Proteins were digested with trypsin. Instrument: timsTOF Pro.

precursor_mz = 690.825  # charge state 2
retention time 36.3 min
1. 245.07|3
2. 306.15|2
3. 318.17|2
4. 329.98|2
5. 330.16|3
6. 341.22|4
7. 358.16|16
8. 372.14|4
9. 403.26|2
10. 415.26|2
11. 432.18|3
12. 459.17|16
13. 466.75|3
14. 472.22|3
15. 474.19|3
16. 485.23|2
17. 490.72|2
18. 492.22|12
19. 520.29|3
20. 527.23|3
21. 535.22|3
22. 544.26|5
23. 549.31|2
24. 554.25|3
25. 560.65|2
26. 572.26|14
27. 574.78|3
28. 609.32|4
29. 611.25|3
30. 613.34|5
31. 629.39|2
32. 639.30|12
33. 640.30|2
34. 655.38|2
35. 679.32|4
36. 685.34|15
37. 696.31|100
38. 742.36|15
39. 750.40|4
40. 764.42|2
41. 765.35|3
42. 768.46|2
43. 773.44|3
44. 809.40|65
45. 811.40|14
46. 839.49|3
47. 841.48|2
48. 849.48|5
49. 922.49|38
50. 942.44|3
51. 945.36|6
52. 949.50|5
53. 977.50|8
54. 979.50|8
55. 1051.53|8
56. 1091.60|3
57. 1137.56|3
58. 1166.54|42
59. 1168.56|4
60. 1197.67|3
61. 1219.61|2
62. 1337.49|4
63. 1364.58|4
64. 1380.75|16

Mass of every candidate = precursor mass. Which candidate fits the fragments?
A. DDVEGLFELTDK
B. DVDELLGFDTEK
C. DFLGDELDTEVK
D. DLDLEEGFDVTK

B fits best.

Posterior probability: 99%
Explained peaks: b4 at 459.17, y4 at 492.22, a5 at 544.26, b5-H2O at 554.25, b5 at 572.26, y10-H2O++ at 574.78, y5 at 639.30, b6 at 685.34, y6 at 696.31, b7 at 742.36, y7 at 809.40, y8 at 922.49, y9 at 1051.53, y10 at 1166.54